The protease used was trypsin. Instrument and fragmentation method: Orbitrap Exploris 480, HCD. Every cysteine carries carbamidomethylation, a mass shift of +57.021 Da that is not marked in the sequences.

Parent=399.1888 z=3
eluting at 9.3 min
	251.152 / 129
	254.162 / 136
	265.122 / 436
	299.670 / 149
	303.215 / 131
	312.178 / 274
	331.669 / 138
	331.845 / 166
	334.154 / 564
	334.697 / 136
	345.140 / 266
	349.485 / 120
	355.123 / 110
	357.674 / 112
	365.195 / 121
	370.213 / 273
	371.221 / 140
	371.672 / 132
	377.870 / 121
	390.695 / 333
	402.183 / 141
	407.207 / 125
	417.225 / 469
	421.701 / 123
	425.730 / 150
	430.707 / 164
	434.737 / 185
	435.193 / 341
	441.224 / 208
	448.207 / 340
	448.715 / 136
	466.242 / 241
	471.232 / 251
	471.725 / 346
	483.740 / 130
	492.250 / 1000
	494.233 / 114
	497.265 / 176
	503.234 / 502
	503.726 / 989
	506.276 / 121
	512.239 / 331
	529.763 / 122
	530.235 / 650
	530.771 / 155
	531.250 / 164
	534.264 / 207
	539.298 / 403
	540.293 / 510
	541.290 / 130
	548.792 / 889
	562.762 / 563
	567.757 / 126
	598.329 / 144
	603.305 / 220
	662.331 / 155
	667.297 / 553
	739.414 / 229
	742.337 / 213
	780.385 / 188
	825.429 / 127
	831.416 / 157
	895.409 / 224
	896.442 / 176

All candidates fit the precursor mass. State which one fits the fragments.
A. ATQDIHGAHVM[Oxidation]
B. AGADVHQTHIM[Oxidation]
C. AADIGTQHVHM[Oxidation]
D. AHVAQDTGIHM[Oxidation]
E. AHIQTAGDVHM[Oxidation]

ATQDIHGAHVM[Oxidation], listed as A. A count of matched b and y ions gives 11 for A, 2 for B, 4 for C, 2 for D and 3 for E.

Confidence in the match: firm
Assignments: {"y_2+": 265.122, "y_6++": 334.154, "int(TQD)": 345.140, "int(GAHV)": 365.195, "y_7++": 390.695, "y_3+": 402.183, "y_8++": 448.207, "y_5-CH4SO+": 466.242, "int(QDIH)": 494.233, "y_9-H2O++": 503.234, "y_9-NH3++": 503.726, "y_9++": 512.239, "y_5+": 530.235, "y_10++": 562.762, "y_6+": 667.297, "y_7+": 780.385, "y_8-CH4SO+": 831.416, "y_8+": 895.409}